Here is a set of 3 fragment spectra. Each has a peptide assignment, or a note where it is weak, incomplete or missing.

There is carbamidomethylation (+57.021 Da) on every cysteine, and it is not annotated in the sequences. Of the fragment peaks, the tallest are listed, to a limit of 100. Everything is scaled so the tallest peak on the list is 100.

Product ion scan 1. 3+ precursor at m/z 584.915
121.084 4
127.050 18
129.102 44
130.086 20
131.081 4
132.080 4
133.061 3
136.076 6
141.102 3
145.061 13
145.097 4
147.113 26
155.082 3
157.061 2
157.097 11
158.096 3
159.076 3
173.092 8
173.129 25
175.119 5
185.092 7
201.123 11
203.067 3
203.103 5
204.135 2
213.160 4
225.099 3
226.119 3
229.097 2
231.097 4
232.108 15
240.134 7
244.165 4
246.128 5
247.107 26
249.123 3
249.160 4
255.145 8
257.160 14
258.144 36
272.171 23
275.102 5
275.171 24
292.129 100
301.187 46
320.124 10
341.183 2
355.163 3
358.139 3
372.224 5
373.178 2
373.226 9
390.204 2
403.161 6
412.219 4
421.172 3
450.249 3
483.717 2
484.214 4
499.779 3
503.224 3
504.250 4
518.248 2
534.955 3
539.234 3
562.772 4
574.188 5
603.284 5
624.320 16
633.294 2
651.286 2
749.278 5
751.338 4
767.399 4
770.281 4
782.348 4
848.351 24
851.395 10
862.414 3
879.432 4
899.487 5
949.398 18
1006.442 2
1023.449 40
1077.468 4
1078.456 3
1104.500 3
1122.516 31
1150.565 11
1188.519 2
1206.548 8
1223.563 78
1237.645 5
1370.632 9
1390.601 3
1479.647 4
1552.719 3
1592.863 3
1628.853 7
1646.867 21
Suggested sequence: GSSSVEEDAEEIDEEK - 90%
Labelled peaks: b2-H2O (127.05) | y1-H2O (129.10) | y1-NH3 (130.09) | b2 (145.06) | y1 (147.11) | y3++ (203.10) | y2-H2O (258.14) | y9++ (539.23) | y15++ (848.35) | y9 (1077.47)

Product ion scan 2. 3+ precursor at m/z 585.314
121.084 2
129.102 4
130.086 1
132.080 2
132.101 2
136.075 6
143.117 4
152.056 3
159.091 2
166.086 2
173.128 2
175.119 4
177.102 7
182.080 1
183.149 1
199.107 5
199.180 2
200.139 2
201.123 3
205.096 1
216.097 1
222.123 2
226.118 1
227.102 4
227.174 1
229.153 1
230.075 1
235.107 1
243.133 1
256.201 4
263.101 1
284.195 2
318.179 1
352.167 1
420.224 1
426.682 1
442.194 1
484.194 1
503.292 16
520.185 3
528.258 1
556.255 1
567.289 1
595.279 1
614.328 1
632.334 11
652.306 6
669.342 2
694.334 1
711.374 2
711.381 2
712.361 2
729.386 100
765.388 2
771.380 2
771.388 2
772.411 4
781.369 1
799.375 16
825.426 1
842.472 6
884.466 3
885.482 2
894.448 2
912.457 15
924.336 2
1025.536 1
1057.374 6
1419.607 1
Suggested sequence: DKGFFGFLLPESQIR - 98%
Labelled peaks: y1 (175.12) | internal-GF-CO (177.10) | internal-LL-CO (199.18) | internal-GF (205.10) | b4-NH3++ (216.10) | b2-H2O (226.12) | b2-NH3 (227.10) | internal-LL (227.17) | internal-GFL (318.18) | internal-GFF (352.17) | internal-PESQ (442.19) | y4 (503.29) | a5 (567.29) | b5 (595.28) | y5-H2O (614.33) | y5 (632.33) | b6 (652.31) | y6-H2O (711.38) | y6-NH3 (712.36) | y6 (729.39) | a7 (771.38) | b7-H2O (781.37) | b7 (799.38) | y7 (842.47) | a8 (884.47) | b8-H2O (894.45) | b8 (912.46) | b9 (1025.54)

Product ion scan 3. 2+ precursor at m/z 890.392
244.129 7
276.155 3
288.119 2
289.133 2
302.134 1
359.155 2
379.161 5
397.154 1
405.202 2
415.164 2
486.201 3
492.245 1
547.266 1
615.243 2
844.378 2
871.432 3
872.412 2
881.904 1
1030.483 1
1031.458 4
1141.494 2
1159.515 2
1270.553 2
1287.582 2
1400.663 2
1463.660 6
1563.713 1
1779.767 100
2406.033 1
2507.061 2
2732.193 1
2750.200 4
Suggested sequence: DKEVSDDEAEEKEEK - 45%
Labelled peaks: b2 (244.13) | y2 (276.16) | y3 (405.20) | b9-H2O++ (486.20) | b11-H2O++ (615.24) | p (1779.77)

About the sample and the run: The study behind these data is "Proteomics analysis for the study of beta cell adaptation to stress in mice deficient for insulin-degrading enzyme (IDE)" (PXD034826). The analysed material came from Mus musculus. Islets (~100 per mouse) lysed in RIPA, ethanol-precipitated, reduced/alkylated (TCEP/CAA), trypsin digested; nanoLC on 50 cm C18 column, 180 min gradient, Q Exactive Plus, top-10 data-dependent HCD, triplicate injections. Digestion was done with trypsin. Note that fragments of known charge are reported as if singly charged.